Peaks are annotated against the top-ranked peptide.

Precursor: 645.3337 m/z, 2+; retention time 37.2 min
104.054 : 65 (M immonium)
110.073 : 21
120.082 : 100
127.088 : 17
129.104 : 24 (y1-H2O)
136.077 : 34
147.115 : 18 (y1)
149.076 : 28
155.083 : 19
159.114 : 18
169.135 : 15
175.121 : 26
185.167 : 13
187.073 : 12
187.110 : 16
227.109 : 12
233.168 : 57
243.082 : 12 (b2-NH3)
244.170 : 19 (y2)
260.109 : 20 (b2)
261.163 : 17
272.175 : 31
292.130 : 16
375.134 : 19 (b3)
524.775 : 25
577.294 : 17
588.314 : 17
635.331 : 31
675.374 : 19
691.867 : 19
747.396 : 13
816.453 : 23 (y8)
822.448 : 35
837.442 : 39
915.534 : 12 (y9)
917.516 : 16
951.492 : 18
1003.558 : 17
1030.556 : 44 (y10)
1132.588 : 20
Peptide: MQDVDLSLGSPK
Certainty: very likely, 85%
Could also be: something unlisted (long shot, 15%)
Bond coverage: 5 of 11
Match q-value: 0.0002
Neutral mass: 1288.653 Da
Peptide ends: one end was not made by the enzyme
Residues whose order the peaks leave open: M1-Q2, D5-S10

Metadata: Source organism: Homo sapiens. Experimental condition: strain: HK-2; material: cells. Enzyme used for proteolysis: trypsin. Fragmentation: HCD; instrument: Q Exactive.